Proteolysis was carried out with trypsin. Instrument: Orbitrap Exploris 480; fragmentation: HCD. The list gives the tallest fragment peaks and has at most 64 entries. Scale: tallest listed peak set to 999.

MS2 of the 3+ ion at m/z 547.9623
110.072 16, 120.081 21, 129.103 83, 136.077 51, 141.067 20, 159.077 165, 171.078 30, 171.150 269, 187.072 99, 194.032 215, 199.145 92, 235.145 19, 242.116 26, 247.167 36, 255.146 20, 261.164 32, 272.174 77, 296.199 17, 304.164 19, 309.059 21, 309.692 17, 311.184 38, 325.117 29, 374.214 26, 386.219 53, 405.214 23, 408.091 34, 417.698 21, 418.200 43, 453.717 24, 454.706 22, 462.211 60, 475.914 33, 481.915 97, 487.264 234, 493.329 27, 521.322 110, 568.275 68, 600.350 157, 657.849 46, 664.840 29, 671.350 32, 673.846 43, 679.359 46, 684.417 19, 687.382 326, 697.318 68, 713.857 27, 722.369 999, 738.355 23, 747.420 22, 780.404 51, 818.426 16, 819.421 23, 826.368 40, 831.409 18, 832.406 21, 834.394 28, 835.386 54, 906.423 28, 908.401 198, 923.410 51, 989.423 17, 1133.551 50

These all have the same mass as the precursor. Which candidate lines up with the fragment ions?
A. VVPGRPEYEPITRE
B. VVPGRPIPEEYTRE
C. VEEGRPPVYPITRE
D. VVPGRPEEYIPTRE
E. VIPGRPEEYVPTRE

VVPGRPIPEEYTRE, candidate B.

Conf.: 99%
Interpreted peaks:
722.369  y12++
171.150  a2
521.322  PGRPI internal
481.915  y12+++
199.145  b2
697.318  y5
568.275  y4
462.211  y7++
136.077  imm(Y)
923.410  y7
1133.551  y9
673.846  y11++
826.368  y6
311.184  PGR internal
664.840  y11-H2O++
713.857  y12-NH3++
405.214  y3
304.164  y2
296.199  b3